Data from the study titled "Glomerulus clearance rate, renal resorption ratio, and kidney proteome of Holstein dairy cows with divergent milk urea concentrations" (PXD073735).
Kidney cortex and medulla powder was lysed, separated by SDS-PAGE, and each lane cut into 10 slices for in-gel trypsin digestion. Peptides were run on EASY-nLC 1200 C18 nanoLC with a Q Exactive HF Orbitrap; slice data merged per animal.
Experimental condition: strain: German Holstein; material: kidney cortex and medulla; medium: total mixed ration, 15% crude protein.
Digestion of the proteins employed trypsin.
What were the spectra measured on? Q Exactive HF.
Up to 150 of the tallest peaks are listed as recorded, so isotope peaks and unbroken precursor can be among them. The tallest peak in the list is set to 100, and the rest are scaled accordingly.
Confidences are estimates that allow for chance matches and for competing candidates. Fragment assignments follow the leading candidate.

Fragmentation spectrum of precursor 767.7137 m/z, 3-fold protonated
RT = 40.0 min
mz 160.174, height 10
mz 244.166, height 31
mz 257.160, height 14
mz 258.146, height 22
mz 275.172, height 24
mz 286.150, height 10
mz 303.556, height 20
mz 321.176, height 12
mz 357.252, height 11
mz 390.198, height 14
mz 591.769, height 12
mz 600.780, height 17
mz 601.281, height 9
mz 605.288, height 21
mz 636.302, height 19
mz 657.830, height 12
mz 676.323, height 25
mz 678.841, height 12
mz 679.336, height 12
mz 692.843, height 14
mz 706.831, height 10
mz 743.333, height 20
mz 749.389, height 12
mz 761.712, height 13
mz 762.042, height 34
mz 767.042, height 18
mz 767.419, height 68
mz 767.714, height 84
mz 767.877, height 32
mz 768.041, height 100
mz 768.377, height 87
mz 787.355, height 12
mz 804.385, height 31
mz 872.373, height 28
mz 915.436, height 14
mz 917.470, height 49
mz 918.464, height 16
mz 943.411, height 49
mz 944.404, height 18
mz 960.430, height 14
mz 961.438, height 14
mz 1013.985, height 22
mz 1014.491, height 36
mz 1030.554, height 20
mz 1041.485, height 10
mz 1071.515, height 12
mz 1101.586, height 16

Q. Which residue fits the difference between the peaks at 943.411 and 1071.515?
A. The gap equals 128.104 and corresponds to lysine (K), which has a residue mass of 128.095.

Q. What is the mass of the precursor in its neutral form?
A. 2300.119 Da, obtained as 3 × (m/z − 1.00728).

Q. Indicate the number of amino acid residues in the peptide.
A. 20 residues in total.

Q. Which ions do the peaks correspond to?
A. y2 +QK 275.17, y3 +D 390.20, y5 +SQ 605.29, y6 +A 676.32, y7 +Q 804.39, y8 +L 917.47, y9 +L 1030.55, y10 +A 1101.59, b2 +ER 286.15, b6 743.33, b7 +E 872.37, b8 +A 943.41, b9 +K 1071.52, b10++ +E 600.78, b11++ +A 636.30, b12++ +L 692.84, b13++ +L 749.39, b18++ 1013.99, y2-H2O 257.16, y2-NH3 258.15, y7-NH3 787.36, b10-H2O++ 591.77, parent-H2O+++ 761.71, parent-NH3+++ 762.04, parent+++ 767.71, b10++ M+1 601.28, b18++ M+1 1014.49

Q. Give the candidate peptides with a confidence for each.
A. ERQEAEEAKEALLQASQDQK
Probability: 0.99

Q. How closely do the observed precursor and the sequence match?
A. Calculated m/z: 767.7154; error: -2.2 ppm.

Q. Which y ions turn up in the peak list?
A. y2, y3, y5, y6, y7, y8, y9 and y10.